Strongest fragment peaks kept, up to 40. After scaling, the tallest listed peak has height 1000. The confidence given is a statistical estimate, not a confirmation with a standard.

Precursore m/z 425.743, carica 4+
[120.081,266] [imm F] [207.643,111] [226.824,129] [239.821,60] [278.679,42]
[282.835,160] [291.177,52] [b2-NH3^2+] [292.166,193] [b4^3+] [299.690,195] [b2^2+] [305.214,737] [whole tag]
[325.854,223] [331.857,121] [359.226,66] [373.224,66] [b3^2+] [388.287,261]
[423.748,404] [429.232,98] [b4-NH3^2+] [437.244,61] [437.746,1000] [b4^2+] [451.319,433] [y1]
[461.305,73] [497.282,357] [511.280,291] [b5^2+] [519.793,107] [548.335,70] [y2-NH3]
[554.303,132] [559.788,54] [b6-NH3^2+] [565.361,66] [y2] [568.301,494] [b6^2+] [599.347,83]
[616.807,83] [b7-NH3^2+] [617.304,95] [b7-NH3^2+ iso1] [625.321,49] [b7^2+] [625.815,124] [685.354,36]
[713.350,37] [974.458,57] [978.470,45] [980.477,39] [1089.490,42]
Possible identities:
* [TMTpro]-HRFEFNNK[TMTpro] [0.99]
Chemical formula: C65[13C]14H120N18[15N]4O19
Calculated mass: 1698.9451 Da
Intensity explained: 60%
Bonds covered: 6 of 7
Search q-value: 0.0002
Protein match: CTP synthase (pyrG, Q6MPP0)
Taxon: Bdellovibrio bacteriovorus
Observed mass: 1698.943 Da
Stretches of unproven order: H1-R2

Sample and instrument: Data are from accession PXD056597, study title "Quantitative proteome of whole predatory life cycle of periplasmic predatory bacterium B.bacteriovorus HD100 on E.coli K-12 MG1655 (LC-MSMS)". Derived from Bdellovibrio bacteriovorus HD100. Experimental condition: strain: HD100 and K-12 MG1655; material: cell pellet; genotype: wild type; medium: Ca/HEPES buffer. The enzyme used for digestion was trypsin. Acquisition was done on Orbitrap Fusion Lumos.